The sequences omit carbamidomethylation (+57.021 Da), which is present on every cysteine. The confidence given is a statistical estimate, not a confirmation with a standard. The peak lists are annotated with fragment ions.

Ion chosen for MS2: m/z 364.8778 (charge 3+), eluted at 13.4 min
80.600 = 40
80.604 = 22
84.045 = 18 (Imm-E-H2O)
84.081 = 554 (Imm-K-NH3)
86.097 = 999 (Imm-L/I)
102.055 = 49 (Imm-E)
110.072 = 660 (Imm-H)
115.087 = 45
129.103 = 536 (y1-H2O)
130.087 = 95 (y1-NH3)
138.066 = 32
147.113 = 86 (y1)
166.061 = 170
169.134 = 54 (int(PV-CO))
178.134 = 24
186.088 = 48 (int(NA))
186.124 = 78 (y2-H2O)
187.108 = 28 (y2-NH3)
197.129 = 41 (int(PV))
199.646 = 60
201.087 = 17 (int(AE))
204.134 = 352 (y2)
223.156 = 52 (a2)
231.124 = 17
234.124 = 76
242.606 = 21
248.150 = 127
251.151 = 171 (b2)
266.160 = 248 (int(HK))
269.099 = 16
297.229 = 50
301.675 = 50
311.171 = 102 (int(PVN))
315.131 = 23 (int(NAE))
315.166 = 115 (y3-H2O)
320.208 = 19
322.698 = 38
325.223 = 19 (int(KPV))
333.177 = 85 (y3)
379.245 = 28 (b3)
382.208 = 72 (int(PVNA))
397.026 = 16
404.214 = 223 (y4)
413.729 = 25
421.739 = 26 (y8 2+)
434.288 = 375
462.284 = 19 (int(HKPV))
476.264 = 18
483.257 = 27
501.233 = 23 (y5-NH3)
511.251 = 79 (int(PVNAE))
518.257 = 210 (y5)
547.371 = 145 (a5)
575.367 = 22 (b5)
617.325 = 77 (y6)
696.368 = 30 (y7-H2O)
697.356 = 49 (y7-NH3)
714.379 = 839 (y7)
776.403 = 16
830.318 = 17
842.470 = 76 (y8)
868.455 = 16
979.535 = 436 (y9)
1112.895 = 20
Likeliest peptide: IHKPVNAEGK, near certain, 99%
Modifications: none
Formula: C48H81N15O14
Mass error: +2.6 ppm
Matched intensity: 84%
Cleavages seen: 9 of 9
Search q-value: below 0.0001
Observed mass: 1091.612 Da
Order taken from the database: none

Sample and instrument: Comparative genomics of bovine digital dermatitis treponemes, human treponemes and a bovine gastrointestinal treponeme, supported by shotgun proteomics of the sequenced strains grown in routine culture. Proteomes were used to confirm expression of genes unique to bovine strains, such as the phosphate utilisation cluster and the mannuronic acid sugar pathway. Recorded for this sample: organism: Treponema phagedenis; material: cell pellet. The protease used was trypsin. MS/MS acquired on Q Exactive.